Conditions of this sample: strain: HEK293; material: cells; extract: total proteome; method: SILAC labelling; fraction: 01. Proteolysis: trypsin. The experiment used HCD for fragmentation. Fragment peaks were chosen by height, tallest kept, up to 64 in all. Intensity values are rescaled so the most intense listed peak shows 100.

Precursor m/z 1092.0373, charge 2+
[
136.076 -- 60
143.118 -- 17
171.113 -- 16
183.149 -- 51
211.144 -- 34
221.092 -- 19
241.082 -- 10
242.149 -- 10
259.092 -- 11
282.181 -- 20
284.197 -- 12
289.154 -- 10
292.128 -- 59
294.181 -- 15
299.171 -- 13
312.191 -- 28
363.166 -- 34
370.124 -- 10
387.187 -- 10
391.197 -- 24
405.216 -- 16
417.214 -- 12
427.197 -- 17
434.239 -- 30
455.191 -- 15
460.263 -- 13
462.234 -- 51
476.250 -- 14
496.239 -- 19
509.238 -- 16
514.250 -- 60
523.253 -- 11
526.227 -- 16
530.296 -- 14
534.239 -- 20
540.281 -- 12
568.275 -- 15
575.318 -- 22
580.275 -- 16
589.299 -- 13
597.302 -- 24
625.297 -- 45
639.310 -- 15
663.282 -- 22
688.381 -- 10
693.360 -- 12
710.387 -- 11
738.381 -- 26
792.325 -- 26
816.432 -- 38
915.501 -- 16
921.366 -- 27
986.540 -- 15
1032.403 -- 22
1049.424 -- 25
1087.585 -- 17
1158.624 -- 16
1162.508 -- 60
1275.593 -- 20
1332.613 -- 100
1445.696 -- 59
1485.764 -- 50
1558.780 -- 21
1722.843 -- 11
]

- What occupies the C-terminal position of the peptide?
  Lysine (K).

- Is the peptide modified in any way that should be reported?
  No, none to report.

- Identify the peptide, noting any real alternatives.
  AVYGAYILGILQEEEEEEK
Estimated confidence: 0.99

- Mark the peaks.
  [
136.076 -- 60 [imm Y]
143.118 -- 17 [a2]
171.113 -- 16 [b2]
183.149 -- 51 [unknown]
211.144 -- 34 [unknown]
221.092 -- 19 [YG internal]
241.082 -- 10 [EE-H2O internal]
242.149 -- 10 [LQ internal]
259.092 -- 11 [EE internal]
282.181 -- 20 [unknown]
284.197 -- 12 [ILG internal]
289.154 -- 10 [unknown]
292.128 -- 59 [YGA internal]
294.181 -- 15 [unknown]
299.171 -- 13 [unknown]
312.191 -- 28 [unknown]
363.166 -- 34 [unknown]
370.124 -- 10 [unknown]
387.187 -- 10 [y3-H2O]
391.197 -- 24 [b4]
405.216 -- 16 [GAYI internal]
417.214 -- 12 [unknown]
427.197 -- 17 [unknown]
434.239 -- 30 [a5]
455.191 -- 15 [YGAY internal]
460.263 -- 13 [unknown]
462.234 -- 51 [b5]
476.250 -- 14 [unknown]
496.239 -- 19 [unknown]
509.238 -- 16 [unknown]
514.250 -- 60 [unknown]
523.253 -- 11 [unknown]
526.227 -- 16 [unknown]
530.296 -- 14 [unknown]
534.239 -- 20 [y4]
540.281 -- 12 [unknown]
568.275 -- 15 [unknown]
575.318 -- 22 [unknown]
580.275 -- 16 [unknown]
589.299 -- 13 [unknown]
597.302 -- 24 [a6]
625.297 -- 45 [b6]
639.310 -- 15 [unknown]
663.282 -- 22 [y5]
688.381 -- 10 [unknown]
693.360 -- 12 [unknown]
710.387 -- 11 [a7]
738.381 -- 26 [b7]
792.325 -- 26 [y6]
816.432 -- 38 [unknown]
915.501 -- 16 [unknown]
921.366 -- 27 [y7]
986.540 -- 15 [unknown]
1032.403 -- 22 [y8-NH3]
1049.424 -- 25 [y8]
1087.585 -- 17 [unknown]
1158.624 -- 16 [unknown]
1162.508 -- 60 [y9]
1275.593 -- 20 [y10]
1332.613 -- 100 [y11]
1445.696 -- 59 [y12]
1485.764 -- 50 [unknown]
1558.780 -- 21 [y13]
1722.843 -- 11 [unknown]
]